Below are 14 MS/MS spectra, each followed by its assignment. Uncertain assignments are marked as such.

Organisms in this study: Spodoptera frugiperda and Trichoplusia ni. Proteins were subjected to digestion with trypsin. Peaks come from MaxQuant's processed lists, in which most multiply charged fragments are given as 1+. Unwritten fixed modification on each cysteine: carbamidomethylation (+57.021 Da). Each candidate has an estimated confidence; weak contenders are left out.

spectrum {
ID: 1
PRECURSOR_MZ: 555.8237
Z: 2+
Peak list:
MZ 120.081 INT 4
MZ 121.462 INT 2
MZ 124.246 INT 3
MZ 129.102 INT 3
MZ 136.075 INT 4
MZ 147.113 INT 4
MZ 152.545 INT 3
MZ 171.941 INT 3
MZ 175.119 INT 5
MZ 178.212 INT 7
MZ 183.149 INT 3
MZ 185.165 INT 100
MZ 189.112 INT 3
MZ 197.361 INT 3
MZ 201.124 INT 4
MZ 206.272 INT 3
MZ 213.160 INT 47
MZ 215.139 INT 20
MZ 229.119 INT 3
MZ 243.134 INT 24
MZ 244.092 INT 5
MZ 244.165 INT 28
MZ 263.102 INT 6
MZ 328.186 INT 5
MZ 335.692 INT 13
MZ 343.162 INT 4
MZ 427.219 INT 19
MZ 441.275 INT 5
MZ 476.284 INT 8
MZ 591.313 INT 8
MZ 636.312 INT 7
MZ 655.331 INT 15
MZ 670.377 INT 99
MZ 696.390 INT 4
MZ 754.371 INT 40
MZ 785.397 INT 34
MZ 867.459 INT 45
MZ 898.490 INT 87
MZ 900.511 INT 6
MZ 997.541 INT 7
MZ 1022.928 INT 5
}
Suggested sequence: no reliable match

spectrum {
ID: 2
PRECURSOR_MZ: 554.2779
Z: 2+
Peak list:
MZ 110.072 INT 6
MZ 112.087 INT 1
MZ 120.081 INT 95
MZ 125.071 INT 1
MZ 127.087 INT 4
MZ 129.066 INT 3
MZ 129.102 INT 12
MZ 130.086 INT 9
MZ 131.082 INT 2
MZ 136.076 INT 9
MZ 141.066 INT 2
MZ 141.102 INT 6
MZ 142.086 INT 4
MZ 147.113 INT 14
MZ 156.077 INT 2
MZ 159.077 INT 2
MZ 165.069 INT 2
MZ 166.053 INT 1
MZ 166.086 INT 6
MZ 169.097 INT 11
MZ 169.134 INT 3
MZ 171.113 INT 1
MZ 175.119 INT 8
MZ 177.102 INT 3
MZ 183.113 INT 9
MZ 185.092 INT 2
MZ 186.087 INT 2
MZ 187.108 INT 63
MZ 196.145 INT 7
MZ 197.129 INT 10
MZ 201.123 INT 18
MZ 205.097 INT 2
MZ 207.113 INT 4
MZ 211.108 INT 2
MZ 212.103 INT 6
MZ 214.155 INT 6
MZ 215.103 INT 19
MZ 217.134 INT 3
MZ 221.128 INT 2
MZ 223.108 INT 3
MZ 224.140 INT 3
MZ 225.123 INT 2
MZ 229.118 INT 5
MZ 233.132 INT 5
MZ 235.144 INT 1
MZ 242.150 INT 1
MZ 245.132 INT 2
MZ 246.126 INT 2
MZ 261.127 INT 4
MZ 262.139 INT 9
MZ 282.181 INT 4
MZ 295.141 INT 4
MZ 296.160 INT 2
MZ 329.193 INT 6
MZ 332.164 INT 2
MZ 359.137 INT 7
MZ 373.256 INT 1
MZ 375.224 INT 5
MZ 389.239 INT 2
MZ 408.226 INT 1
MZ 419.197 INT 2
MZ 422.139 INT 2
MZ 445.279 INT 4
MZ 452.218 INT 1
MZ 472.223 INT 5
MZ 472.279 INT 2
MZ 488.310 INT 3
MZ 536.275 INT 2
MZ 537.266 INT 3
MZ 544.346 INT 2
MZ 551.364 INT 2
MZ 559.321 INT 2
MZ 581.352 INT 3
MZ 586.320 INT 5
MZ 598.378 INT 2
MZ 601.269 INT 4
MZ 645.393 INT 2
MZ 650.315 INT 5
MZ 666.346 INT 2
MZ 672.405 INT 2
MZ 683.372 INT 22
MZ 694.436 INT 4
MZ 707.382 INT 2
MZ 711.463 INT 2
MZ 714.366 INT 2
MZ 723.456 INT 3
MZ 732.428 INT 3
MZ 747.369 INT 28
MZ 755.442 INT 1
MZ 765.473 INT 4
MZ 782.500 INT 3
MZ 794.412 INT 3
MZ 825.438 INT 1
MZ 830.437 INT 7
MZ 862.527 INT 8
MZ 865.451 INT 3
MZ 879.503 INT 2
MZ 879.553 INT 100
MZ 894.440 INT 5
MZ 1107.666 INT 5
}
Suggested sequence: unidentified

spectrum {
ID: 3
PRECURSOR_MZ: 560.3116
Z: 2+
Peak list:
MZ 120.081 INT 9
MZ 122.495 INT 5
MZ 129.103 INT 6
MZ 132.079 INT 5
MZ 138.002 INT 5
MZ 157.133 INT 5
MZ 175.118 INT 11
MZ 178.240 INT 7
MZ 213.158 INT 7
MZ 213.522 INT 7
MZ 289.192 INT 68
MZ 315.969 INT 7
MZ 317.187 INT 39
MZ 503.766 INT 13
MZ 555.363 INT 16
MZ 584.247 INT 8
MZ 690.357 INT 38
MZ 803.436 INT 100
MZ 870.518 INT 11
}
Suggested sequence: STKLIDWTR
Est. probability: 50%
Peak assignments:
175.118 → y1+ +R
690.357 → y5+
803.436 → y6+ +L
317.187 → b3+ +STK
289.192 → a3+

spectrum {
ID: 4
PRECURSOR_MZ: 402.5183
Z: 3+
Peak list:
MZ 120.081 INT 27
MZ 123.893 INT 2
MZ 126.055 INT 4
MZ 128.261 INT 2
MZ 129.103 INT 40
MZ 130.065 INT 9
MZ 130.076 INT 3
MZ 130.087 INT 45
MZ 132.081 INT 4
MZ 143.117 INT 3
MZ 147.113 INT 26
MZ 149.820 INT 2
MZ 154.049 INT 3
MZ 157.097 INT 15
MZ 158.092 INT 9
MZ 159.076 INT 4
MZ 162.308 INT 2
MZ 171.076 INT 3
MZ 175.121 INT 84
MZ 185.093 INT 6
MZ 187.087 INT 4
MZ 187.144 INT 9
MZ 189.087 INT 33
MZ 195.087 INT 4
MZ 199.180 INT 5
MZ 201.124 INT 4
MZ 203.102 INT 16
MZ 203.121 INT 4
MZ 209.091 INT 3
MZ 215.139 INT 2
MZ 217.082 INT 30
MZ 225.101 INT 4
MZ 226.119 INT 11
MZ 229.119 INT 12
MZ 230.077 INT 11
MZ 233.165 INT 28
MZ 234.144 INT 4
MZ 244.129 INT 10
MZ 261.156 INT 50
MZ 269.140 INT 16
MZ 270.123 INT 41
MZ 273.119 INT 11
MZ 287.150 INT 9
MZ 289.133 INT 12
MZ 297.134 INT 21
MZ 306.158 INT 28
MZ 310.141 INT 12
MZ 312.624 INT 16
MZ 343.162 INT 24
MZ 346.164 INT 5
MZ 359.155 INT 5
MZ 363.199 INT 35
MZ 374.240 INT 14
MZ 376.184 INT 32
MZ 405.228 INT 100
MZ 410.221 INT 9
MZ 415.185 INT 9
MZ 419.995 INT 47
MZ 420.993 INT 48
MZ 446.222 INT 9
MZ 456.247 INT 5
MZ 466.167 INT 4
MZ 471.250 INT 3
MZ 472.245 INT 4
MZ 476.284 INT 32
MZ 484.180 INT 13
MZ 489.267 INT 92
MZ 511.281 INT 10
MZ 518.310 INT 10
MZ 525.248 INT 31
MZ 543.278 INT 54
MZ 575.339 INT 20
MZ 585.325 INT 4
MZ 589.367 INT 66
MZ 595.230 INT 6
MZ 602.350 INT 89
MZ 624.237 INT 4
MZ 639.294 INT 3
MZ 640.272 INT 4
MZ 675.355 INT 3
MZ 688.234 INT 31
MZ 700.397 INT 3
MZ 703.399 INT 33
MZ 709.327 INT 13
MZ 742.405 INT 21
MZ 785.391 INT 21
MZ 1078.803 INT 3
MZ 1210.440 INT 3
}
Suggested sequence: DSHGSM(+15.99)GLVMR
Est. probability: 99%
PTMs: oxidation on M6; Elemental formula: C47H80N16O17S2; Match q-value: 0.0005; Species: Trichoplusia ni
Peak assignments:
175.121 → y1+ +R
306.158 → y2+ +M
405.228 → y3+ +V
203.121 → y3++
518.310 → y4+ +L
575.339 → y5+ +G
484.180 → b5+
688.234 → b7+ +M(+15.99)G
158.092 → y1-NH3+
289.133 → y2-NH3+
466.167 → b5-H2O+
624.237 → b7-CH4SO+

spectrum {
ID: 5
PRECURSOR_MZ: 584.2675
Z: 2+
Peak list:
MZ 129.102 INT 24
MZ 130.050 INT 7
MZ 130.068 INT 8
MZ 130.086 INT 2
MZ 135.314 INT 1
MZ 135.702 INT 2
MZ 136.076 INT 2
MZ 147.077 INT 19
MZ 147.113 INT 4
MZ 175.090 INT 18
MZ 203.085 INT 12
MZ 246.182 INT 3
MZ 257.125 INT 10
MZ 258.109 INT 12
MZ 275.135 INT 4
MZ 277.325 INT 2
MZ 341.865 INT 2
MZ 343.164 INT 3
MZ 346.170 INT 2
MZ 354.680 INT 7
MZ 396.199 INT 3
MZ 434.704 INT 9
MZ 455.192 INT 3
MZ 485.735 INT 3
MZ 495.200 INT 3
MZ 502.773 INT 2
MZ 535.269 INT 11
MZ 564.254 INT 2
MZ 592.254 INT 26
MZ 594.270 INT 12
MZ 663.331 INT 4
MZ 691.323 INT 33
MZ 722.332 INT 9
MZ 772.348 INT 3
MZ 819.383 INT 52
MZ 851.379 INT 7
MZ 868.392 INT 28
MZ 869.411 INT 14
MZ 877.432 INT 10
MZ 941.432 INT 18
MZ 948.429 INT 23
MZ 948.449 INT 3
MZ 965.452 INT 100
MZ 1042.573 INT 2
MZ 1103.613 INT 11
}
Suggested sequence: MAPPMEHVQQ
Est. probability: 90%
PTMs: none; Elemental formula: C49H78N14O15S2; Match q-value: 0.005
Peak assignments:
147.077 → y1+ +Q
275.135 → y2+ +Q
868.392 → y7+
434.704 → y7++
965.452 → y8+ +P
203.085 → b2+ +MA
130.050 → y1-NH3+
257.125 → y2-H2O+
258.109 → y2-NH3+
851.379 → y7-NH3+
948.429 → y8-NH3+
175.090 → a2+
495.200 → int(PMEH)
592.254 → int(PPMEH)
594.270 → int(PMEHV)
691.323 → int(PPMEHV)
722.332 → int(PMEHVQ)

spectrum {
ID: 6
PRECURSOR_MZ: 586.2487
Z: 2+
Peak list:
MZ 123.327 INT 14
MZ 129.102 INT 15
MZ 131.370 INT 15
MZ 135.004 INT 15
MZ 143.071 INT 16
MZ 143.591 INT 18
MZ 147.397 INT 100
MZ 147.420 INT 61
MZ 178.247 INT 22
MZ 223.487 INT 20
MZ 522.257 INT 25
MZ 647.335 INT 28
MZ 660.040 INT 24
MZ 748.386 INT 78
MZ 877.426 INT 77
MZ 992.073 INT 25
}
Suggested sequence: M(+15.99)M(+15.99)ETGMNVAR
Est. probability: 90%
PTMs: oxidation on M1 and oxidation on M2; Elemental formula: C44H78N14O17S3; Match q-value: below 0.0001
Peak assignments:
647.335 → y6+
748.386 → y7+ +T
877.426 → y8+ +E

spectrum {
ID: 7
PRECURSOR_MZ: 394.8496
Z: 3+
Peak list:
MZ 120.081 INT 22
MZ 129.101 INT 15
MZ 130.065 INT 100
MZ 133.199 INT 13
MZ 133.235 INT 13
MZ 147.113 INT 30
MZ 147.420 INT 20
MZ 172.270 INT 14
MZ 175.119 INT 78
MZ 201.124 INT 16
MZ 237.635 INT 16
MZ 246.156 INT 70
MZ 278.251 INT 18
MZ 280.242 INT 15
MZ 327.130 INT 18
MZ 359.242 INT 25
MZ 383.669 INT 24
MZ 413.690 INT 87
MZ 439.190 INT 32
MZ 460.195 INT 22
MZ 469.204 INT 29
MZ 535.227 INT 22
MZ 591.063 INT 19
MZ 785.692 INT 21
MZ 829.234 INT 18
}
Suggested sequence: unknown

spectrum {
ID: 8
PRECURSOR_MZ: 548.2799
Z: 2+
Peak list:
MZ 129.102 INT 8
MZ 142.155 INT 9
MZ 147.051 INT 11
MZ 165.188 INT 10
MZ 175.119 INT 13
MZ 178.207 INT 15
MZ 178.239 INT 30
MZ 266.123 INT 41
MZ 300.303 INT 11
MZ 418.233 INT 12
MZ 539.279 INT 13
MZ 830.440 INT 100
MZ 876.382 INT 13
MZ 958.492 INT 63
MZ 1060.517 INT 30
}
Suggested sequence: HQSALSEAPR
Est. probability: 80%
Peak assignments:
175.119 → y1+ +R
830.440 → y8+
958.492 → y9+ +Q
266.123 → b2+ +HQ
539.279 → precursor-H2O++

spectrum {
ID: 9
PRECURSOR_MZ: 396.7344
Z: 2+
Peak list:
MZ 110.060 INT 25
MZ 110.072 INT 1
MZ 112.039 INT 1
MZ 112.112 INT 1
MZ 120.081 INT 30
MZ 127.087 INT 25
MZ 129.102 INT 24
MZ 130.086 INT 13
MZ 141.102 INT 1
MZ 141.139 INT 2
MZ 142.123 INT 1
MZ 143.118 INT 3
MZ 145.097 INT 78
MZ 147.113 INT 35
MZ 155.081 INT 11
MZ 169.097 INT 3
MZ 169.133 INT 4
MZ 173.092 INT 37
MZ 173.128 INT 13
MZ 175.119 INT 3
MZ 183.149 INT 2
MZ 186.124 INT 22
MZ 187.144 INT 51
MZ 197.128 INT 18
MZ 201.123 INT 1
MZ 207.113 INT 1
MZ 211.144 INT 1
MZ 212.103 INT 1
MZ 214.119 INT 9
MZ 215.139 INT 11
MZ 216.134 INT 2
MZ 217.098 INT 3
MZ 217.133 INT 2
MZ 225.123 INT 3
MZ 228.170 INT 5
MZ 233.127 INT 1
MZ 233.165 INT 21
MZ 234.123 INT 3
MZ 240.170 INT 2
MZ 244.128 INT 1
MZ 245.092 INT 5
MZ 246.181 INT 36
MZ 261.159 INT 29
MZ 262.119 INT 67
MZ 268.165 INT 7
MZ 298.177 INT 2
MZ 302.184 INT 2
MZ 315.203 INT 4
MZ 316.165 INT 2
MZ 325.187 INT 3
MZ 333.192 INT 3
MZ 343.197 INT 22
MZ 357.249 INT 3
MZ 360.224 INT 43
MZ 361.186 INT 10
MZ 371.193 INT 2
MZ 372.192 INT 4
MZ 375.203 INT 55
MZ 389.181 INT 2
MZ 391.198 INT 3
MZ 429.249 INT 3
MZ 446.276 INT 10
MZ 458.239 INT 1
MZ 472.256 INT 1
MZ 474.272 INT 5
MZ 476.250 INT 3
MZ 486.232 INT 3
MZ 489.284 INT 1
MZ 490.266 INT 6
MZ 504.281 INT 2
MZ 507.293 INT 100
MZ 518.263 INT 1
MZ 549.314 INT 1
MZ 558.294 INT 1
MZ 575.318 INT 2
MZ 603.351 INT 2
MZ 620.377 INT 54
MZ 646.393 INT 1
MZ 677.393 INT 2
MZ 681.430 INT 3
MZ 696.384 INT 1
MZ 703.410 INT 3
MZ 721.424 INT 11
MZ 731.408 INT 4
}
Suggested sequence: ATLFNVK
Est. probability: 95%
PTMs: none; Elemental formula: C37H61N9O10; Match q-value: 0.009; Species: Spodoptera frugiperda
Peak assignments:
147.113 → y1+ +K
246.181 → y2+ +V
360.224 → y3+ +N
507.293 → y4+ +F
620.377 → y5+ +L
721.424 → y6+ +T
173.092 → b2+ +AT
129.102 → y1-H2O+
130.086 → y1-NH3+
228.170 → y2-H2O+
343.197 → y3-NH3+
489.284 → y4-H2O+
490.266 → y4-NH3+
603.351 → y5-NH3+
703.410 → y6-H2O+
155.081 → b2-H2O+
268.165 → b3-H2O+
145.097 → a2+
186.124 → int(NV-CO)
187.144 → int(TL-CO)
197.128 → int(TL-H2O)
214.119 → int(NV)
215.139 → int(TL)
233.165 → int(LF-CO)
234.123 → int(FN-CO)
261.159 → int(LF)
262.119 → int(FN)
361.186 → int(FNV)
375.203 → int(LFN)
474.272 → int(LFNV)
476.250 → int(TLFN)
120.081 → F immonium

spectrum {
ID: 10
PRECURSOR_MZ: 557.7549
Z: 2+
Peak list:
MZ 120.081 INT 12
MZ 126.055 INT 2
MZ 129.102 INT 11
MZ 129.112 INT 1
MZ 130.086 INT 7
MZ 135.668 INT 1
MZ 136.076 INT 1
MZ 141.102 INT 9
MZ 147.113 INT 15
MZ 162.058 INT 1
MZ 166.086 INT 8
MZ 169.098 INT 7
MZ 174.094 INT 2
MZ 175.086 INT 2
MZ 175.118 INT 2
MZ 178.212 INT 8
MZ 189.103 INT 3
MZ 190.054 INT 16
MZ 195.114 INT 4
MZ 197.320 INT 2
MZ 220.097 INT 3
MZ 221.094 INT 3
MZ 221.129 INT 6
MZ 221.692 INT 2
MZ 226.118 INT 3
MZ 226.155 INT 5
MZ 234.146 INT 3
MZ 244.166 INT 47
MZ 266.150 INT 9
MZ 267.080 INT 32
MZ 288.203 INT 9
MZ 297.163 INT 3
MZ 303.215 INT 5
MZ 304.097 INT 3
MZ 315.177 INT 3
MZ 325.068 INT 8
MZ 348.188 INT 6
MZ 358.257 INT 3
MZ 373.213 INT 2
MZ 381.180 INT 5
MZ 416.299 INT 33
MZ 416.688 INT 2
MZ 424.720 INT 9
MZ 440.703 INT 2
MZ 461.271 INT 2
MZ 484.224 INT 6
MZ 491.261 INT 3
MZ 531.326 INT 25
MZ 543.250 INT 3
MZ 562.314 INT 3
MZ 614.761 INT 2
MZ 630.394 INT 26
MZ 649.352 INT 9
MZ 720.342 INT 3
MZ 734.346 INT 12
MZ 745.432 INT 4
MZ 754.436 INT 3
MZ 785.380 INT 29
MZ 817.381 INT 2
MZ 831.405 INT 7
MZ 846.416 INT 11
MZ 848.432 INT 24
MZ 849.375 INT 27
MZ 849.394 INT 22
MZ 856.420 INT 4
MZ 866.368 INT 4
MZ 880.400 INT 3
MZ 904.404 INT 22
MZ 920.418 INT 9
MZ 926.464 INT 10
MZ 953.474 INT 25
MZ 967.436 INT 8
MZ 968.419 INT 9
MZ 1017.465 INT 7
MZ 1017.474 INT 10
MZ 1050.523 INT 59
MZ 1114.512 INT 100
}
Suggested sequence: unassigned

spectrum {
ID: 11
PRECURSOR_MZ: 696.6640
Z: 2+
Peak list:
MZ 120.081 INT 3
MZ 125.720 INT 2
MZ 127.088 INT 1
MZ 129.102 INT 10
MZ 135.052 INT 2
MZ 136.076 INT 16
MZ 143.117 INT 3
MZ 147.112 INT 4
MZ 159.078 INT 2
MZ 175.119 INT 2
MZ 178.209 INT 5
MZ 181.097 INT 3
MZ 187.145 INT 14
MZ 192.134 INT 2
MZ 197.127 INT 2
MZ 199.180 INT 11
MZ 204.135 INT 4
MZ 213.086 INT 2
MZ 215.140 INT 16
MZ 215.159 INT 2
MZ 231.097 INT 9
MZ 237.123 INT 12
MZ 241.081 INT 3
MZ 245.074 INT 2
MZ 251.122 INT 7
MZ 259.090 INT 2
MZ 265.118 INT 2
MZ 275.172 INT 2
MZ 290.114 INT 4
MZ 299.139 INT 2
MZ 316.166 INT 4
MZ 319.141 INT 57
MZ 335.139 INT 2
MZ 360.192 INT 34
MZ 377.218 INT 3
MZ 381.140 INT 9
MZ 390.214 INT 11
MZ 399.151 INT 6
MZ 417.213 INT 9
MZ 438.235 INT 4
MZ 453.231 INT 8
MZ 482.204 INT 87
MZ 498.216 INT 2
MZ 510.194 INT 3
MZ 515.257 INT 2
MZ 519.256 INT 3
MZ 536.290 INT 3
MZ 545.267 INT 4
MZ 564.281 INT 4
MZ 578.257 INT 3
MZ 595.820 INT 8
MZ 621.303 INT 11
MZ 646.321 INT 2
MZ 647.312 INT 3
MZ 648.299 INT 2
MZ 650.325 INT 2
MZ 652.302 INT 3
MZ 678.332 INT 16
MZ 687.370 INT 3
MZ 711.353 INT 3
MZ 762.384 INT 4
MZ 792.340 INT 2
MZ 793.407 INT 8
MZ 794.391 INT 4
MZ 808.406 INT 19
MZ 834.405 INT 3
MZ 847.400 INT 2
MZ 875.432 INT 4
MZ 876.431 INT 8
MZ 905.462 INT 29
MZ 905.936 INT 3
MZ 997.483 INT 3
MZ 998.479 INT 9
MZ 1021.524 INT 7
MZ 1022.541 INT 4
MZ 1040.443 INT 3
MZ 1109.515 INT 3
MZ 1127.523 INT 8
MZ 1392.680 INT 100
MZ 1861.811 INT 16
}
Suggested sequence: no peptide assigned

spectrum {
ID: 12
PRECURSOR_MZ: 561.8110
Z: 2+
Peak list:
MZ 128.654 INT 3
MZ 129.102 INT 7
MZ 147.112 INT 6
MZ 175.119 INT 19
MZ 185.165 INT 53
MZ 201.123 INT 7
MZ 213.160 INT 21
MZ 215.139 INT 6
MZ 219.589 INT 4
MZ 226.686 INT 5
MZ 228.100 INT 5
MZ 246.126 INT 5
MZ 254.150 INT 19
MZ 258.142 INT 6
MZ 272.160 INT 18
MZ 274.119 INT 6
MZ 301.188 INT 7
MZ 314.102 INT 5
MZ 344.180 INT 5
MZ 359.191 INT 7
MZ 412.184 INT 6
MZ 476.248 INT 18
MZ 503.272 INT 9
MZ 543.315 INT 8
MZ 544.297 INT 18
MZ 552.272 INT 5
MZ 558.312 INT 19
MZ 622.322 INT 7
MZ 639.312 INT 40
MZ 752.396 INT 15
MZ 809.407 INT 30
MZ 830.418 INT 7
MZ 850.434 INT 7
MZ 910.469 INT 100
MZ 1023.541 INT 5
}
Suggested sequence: VLTGIYSNQK
Est. probability: 99%
PTMs: none; Elemental formula: C50H83N13O16; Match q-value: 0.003; Species: Trichoplusia ni
Peak assignments:
147.112 → y1+ +K
476.248 → y4+ +SNQ
639.312 → y5+ +Y
752.396 → y6+ +I
809.407 → y7+ +G
910.469 → y8+ +T
1023.541 → y9+ +L
213.160 → b2+ +VL
129.102 → y1-H2O+
258.142 → y2-NH3+
503.272 → y9-H2O++
185.165 → a2+
215.139 → int(LT)
254.150 → int(LTG-H2O)
272.160 → int(LTG)

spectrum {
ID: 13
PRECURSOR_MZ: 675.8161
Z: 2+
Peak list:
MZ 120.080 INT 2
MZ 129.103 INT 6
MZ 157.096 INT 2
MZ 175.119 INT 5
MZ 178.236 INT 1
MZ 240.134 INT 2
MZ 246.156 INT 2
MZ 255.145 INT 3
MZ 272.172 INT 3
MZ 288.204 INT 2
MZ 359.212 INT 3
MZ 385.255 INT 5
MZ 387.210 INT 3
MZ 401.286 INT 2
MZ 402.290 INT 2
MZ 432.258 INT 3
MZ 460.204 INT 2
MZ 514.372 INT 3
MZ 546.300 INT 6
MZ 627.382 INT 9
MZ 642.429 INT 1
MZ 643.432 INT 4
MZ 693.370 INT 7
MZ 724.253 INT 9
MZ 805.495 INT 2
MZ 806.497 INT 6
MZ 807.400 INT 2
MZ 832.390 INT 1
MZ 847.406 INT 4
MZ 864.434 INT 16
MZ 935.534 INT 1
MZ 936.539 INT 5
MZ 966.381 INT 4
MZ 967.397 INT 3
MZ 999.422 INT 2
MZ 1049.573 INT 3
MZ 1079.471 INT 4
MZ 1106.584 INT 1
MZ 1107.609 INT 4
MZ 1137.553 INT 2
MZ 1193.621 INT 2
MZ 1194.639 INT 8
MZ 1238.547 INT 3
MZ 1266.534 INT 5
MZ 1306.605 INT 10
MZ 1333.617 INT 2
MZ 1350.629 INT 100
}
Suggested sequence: no reliable match

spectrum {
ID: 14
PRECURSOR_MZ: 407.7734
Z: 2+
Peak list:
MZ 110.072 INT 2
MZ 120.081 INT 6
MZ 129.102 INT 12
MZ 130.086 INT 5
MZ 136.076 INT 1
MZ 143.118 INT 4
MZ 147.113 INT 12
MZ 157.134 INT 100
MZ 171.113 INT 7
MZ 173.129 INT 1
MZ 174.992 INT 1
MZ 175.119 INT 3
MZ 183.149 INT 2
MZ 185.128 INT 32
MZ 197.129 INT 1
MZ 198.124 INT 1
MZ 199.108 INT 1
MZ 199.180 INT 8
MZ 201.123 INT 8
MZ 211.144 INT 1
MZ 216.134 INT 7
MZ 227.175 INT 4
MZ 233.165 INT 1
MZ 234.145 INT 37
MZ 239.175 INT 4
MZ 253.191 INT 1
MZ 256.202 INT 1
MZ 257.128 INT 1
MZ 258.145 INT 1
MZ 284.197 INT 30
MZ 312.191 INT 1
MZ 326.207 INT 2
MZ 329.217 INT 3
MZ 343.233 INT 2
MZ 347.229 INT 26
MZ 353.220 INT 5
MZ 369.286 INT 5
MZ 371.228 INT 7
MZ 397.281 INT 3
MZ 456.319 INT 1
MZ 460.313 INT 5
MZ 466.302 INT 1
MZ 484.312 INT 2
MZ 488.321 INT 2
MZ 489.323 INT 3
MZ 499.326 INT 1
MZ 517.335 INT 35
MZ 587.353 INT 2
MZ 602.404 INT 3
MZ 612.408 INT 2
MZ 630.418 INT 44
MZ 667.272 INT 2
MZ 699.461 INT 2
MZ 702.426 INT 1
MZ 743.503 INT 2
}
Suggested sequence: ALLGILSK
Est. probability: 99%
PTMs: none; Elemental formula: C38H71N9O10; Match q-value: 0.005
Peak assignments:
147.113 → y1+ +K
234.145 → y2+ +S
347.229 → y3+ +L
460.313 → y4+ +I
517.335 → y5+ +G
630.418 → y6+ +L
743.503 → y7+ +L
185.128 → b2+ +AL
129.102 → y1-H2O+
130.086 → y1-NH3+
216.134 → y2-H2O+
329.217 → y3-H2O+
499.326 → y5-H2O+
612.408 → y6-H2O+
157.134 → a2+
143.118 → int(LG-CO)
171.113 → int(LG)
173.129 → int(LS-CO)
199.180 → int(LL-CO)
201.123 → int(LS)
227.175 → int(LL)
284.197 → int(LLG)
371.228 → int(GILS)
397.281 → int(LLGI)